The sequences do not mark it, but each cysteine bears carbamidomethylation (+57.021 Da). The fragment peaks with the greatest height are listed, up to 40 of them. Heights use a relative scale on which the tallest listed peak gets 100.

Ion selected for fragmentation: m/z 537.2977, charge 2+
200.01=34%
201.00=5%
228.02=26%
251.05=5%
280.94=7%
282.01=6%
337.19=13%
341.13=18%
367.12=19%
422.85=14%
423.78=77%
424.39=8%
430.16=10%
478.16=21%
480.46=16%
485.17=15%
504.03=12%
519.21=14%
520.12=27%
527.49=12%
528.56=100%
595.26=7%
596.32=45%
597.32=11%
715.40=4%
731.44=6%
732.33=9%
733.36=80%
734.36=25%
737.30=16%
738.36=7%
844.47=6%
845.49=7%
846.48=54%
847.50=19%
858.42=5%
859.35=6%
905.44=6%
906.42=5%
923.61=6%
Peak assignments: 337.19 (y3), 596.32 (y6), 733.36 (y7), 367.12 (y7++), 846.48 (y8), 423.78 (y8++), 480.46 (y9++), 228.02 (b2), 341.13 (b3), 478.16 (b4), 737.30 (b7), 715.40 (y7-H2O), 905.44 (b9-H2O), 200.01 (a2), 528.56 (precursor-H2O++), 597.32 (y6 iso1), 734.36 (y7 iso1), 738.36 (b7 iso1), 847.50 (y8 iso1)
Best hit: NIIHGSDSVK[Label:2H(4)] [0.99]
Error: -0.6 ppm; Share of listed intensity explained: 76%; Cleavages seen: 5 of 9; Neutral mass: 1072.581 Da

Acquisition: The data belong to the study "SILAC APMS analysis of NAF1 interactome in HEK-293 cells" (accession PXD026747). The sample was prepared from Homo sapiens. The protease used was trypsin. Note that the instrument was LTQ Orbitrap Elite. Fragment masses are of low resolution, good to about 0.5 m/z.